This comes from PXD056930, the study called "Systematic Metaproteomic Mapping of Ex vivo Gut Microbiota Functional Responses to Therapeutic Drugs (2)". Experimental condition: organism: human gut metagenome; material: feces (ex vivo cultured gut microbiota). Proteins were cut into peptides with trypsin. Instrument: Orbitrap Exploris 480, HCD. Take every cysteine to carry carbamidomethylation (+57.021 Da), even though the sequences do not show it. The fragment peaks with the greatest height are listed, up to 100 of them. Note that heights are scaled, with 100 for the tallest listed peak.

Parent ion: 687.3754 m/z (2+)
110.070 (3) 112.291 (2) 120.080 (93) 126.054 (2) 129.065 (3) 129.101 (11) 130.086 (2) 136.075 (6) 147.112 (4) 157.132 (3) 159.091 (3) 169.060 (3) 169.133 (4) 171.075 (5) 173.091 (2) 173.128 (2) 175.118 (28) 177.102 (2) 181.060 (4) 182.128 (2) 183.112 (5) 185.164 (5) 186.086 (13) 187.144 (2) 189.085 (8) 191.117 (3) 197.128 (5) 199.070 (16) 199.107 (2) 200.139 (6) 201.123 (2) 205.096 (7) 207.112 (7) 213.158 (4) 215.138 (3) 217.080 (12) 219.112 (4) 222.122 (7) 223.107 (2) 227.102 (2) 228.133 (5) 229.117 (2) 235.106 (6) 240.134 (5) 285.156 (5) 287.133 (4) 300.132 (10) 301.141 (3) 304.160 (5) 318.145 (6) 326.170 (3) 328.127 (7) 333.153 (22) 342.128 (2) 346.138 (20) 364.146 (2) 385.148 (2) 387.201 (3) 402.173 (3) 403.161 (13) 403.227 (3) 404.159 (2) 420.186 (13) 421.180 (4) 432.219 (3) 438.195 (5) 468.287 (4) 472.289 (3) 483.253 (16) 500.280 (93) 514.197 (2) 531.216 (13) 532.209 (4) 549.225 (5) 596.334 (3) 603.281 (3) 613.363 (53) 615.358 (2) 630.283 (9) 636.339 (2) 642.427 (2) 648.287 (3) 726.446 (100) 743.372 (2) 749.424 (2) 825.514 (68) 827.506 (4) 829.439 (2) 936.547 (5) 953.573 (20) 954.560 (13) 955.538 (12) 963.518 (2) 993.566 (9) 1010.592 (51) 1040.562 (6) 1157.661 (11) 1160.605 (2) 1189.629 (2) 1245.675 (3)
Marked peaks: {"120.080": "immonium F", "169.133": "PV-CO internal", "175.118": "y1", "177.102": "FG-CO internal", "185.164": "VL-CO internal", "186.086": "GQ internal", "189.085": "a2", "197.128": "PV internal", "199.070": "b2-H2O", "200.139": "QV-CO internal", "201.123": "VE-CO internal", "205.096": "FG internal", "207.112": "SF-CO internal", "213.158": "VL internal", "217.080": "b2", "228.133": "QV internal", "229.117": "VE internal", "235.106": "SF internal", "285.156": "GQV internal", "287.133": "y2-NH3", "304.160": "y2", "326.170": "PVE internal", "333.153": "FGQ internal", "346.138": "b3-H2O", "364.146": "b3", "403.161": "b4-H2O", "403.227": "y3", "420.186": "SFGQ internal", "432.219": "FGQV internal", "468.287": "y8-H2O^2+", "483.253": "y4-NH3", "500.280": "y4", "531.216": "b5-H2O", "549.225": "b5", "596.334": "y5-NH3", "613.363": "y5", "630.283": "b6-H2O", "726.446": "y6", "743.372": "b7-H2O", "825.514": "y7", "936.547": "y8-NH3", "953.573": "y8", "993.566": "y9-NH3", "1010.592": "y9", "1157.661": "y10"}
Likeliest peptide: ESFGQVLLPVER - near certain, 99%
Mods: none
Monoisotopic mass: 1372.7351 Da
Matched intensity: 79%
Cleavages seen: 10 of 11
Observed mass: 1372.736 Da